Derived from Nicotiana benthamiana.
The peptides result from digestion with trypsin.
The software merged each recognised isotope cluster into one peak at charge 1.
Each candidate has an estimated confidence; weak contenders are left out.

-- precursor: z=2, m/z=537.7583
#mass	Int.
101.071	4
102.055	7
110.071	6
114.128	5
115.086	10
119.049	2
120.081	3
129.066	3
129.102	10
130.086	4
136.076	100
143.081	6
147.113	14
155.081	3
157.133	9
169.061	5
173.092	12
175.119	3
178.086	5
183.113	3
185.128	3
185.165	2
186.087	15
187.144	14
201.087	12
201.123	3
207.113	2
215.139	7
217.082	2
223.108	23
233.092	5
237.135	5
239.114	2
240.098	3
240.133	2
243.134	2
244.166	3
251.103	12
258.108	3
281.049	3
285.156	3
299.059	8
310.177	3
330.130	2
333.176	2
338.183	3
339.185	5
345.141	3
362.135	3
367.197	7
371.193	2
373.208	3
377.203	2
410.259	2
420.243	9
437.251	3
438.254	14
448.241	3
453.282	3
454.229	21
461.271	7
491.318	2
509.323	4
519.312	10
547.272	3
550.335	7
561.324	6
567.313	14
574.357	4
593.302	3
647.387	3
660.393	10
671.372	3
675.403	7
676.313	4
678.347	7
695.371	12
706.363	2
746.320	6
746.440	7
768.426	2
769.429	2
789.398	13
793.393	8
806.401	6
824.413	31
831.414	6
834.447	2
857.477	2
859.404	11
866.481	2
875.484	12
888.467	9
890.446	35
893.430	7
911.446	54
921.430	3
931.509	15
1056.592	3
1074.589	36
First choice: YSEQISGYK (99%)
Modifications: none; Chemical formula: C48H71N11O17; Calculated mass: 1073.5029 Da; Precursor mass error: -0.8 ppm; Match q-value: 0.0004; Neutral mass: 1073.502 Da
Assigned peaks:
mz,ion
147.113,y1
310.177,y2
367.197,y3
454.229,y4
567.313,y5
695.371,y6
824.413,y7
911.446,y8
251.103,b2
129.102,y1-H2O
130.086,y1-NH3
678.347,y6-NH3
339.185,y6-H2O^2+
806.401,y7-H2O
893.430,y8-H2O
233.092,b2-H2O
362.135,b3-H2O
223.108,a2
183.113,internal-IS-H2O
201.123,internal-IS
217.082,internal-SE
240.098,internal-EQ-H2O
258.108,internal-EQ
345.141,internal-SEQ
371.193,internal-EQI
101.071,Q immonium
102.055,E immonium
136.076,Y immonium